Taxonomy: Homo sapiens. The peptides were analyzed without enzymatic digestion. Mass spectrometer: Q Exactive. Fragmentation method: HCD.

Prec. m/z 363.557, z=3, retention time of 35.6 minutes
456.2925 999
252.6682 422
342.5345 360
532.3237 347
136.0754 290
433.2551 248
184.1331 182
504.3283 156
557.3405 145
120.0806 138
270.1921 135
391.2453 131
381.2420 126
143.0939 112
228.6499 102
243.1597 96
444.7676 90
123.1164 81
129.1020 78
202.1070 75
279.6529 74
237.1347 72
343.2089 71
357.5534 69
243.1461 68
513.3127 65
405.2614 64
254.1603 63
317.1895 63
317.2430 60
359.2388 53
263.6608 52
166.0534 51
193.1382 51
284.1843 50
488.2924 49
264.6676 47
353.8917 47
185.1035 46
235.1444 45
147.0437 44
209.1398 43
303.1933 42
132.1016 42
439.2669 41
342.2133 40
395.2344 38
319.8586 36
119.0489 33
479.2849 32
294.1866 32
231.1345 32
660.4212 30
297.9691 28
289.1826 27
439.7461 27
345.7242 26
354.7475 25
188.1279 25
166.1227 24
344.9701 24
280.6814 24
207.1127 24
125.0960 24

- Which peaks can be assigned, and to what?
  y1 132.10
y3 359.24
y4 456.29
y4++ 228.65
y5 557.34
y8++ 488.29
b2 270.19
b3 433.26
b4 532.32
b5++ 317.19
b8++ 479.28
y3-NH3 342.21
y4-NH3 439.27
a3 405.26
a4 504.33
prec-H2O+++ 357.55
internal PR 254.16
immonium Y 136.08

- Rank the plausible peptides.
  IRYVTPRAL [99%]

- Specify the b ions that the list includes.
  b2, b3, b4, b5 and b8.

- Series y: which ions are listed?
  y1, y3, y4, y5 and y8.

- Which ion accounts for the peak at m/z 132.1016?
  For m/z 132.1016, the assignment is y1: the last residue (L), charge 1+.

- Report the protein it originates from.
  Death effector domain-containing protein (DEDD, O75618), residues 123 to 131.